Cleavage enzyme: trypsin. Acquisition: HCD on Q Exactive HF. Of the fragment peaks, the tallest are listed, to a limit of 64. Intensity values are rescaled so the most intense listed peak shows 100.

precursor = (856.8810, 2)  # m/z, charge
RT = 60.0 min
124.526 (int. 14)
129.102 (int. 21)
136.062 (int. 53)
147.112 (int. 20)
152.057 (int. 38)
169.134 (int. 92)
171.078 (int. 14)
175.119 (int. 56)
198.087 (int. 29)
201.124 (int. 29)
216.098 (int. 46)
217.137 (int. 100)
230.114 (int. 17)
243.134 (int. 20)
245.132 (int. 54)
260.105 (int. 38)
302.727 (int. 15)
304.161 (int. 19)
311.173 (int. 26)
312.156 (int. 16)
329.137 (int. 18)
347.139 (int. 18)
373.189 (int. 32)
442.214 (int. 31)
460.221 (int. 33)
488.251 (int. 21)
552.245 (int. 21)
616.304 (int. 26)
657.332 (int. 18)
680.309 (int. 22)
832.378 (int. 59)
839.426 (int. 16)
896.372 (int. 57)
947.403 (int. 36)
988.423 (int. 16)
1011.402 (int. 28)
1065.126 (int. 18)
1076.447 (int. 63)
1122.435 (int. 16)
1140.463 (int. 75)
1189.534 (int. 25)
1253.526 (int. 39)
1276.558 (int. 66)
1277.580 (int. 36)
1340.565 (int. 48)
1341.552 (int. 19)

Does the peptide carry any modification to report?
Yes, it is modified: oxidation on M12.

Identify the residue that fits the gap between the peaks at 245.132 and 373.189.
The two peaks differ by 128.057; this matches glutamine (Q), residue mass 128.059.

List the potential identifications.
LMQSLEDSEQTM(+15.99)ER, probability 99%

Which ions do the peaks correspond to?
175.119 = y1, 304.161 = y2, 552.245 = y4, 680.309 = y5, 896.372 = y7, 1011.402 = y8, 1253.526 = y10, 1340.565 = y11, 245.132 = b2, 373.189 = b3, 460.221 = b4, 616.304 = y5-CH4SO, 832.378 = y7-CH4SO, 947.403 = y8-CH4SO, 1076.447 = y9-CH4SO, 1122.435 = y9-H2O, 1189.534 = y10-CH4SO, 1276.558 = y11-CH4SO, 442.214 = b4-H2O, 217.137 = a2, 198.087 = int. QS-H2O, 201.124 = int. SL, 216.098 = int. QS, 230.114 = int. QT, 243.134 = int. LE, 260.105 = int. MQ, 347.139 = int. MQS

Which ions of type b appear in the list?
b2, b3 and b4.